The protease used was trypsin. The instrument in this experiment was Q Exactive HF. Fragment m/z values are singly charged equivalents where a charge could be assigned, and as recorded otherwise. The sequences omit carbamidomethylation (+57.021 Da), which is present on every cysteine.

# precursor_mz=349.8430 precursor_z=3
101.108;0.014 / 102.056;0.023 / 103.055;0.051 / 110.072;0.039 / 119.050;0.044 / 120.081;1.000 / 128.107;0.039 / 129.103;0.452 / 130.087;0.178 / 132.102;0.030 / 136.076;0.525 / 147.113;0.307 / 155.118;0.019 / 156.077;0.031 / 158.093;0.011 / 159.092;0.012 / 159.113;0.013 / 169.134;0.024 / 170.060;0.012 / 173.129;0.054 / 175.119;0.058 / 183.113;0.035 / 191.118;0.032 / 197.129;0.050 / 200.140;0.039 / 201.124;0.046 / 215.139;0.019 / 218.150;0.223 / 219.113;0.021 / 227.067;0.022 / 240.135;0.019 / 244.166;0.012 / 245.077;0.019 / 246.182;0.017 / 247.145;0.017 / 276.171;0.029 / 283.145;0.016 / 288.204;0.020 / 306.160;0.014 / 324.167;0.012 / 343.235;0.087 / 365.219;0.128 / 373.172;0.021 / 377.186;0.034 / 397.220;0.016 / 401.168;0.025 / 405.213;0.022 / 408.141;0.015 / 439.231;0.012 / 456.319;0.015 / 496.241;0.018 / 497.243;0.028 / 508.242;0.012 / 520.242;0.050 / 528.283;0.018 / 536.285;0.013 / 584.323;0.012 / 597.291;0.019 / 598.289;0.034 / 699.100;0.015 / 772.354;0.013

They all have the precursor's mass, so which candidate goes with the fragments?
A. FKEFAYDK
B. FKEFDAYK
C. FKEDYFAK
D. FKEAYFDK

Choice C (FKEDYFAK). Matched b and y fragment ions: 5 for A, 5 for B, 9 for C and 4 for D.

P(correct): 0.99
Labelled peaks: 101.108 -> imm. K; 102.056 -> imm. E; 120.081 -> imm. F; 129.103 -> y1-H2O+; 130.087 -> y1-NH3+; 136.076 -> imm. Y; 147.113 -> y1+; 183.113 -> y3++; 191.118 -> int(FA-CO); 200.140 -> y2-H2O+; 201.124 -> y2-NH3+; 218.150 -> y2+; 219.113 -> int(FA); 227.067 -> int(ED-H2O); 245.077 -> int(ED); 276.171 -> b2+; 365.219 -> y3+; 373.172 -> int(KED); 405.213 -> b3+; 408.141 -> int(EDY); 520.242 -> b4+; 528.283 -> y4+; 772.354 -> y6+